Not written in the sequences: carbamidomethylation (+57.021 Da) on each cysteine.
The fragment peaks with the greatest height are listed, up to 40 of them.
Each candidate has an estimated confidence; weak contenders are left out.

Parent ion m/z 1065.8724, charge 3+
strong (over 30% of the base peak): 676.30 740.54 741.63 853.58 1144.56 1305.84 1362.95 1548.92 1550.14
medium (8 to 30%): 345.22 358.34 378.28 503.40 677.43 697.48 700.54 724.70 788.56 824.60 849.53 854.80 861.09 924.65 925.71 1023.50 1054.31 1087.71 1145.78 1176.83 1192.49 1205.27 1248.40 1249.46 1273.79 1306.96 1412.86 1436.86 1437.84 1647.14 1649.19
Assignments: 740.54 = y(6)+; 1550.14 = y(13)+; 853.58 = y(7)+; 741.63 = y(6)+ 13C; 1144.56 = y(10)+; 1362.95 = y(25)++; 1305.84 = y(24)++; 1647.14 = y(14)+ or b(17)+; 924.65 = y(8)+; 1087.71 = y(9)+; 1176.83 = y(21)++; 1273.79 = y(11)+; 1205.27 = y(22)++; 1437.84 = b(28)++; 700.54 = b(7)+; 1436.86 = y(12)+
Proposed peptide: TTGIVLDSGDGVTHN[Ammonia-loss]VPIYEGYALPHAIM[Oxidation]R (very weak); else TTGIVLDSGDGVTHN[Ammonia-loss]VPIYEGYALP[Oxidation]HAIMR (very weak)
Same sequence; the site is what is uncertain.
Observed mass: 3194.595 Da

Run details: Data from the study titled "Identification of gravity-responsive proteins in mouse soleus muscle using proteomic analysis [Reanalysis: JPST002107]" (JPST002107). Source species: Mus musculus. The enzyme used for digestion was trypsin. Measured on LTQ Orbitrap Elite (CID). Fragments were measured at unit resolution, so match them within 0.5 m/z.